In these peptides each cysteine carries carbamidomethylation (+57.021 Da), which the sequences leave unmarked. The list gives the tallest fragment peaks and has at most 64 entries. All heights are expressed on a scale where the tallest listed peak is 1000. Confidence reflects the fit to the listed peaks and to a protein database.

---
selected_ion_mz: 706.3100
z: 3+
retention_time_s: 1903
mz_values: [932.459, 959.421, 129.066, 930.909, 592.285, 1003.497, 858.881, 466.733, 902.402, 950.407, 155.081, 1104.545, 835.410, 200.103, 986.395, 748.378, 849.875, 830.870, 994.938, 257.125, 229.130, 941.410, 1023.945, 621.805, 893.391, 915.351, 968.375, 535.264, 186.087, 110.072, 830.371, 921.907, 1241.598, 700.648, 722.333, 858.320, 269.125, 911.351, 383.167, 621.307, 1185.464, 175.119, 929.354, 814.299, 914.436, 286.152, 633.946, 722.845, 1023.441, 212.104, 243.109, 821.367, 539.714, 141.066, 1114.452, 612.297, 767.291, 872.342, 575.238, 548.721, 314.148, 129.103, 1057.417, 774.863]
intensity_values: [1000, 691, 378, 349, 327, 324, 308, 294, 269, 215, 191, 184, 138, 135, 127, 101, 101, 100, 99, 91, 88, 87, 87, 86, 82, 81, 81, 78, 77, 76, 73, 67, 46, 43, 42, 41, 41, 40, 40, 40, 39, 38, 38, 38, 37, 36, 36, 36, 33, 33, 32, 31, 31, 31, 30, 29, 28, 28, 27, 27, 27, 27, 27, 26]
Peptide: AGAGGSGSESDHTAPSGVGSSWR, 0.90
Modified residues: none; Chemical formula: C85H129N29O35; Monoisotopic mass: 2115.9206 Da; Protein match: Segment polarity protein dishevelled homolog DVL-1 (DVL1, O14640); Position in protein: 595-617; Species: Homo sapiens; Observed mass: 2115.908 Da; Order not shown by the fragments: S8-E9, S10-D11, G17-V18, S20-W22
Assignments:
110.072	imm(H)
129.066	b2
175.119	y1
186.087	internal-GAG
200.103	b3
229.130	a4
243.109	internal-GAGG
257.125	b4
286.152	a5
314.148	b5
383.167	b6-H2O
466.733	y9^2
535.264	y4
548.721	b13-H2O^2
592.285	y5
612.297	y12-H2O^2
621.307	y12^2
700.648	precursor-NH3^3
722.333	y14^2
748.378	y7
821.367	y16-H2O^2
830.371	y16^2
830.870	y16^2 13C
835.410	y8
849.875	y17-H2O^2
858.320	b11-H2O
858.881	y17^2
893.391	y18-H2O^2
902.402	y18^2
921.907	y19-H2O^2
930.909	y19^2
932.459	y9
950.407	y20-H2O^2
959.421	y20^2
994.938	y21^2
1003.497	y10
1023.441	y22^2
1104.545	y11
1114.452	b13
1185.464	b14
1241.598	y12

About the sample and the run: organism=Homo sapiens. Fragment ions were generated by HCD.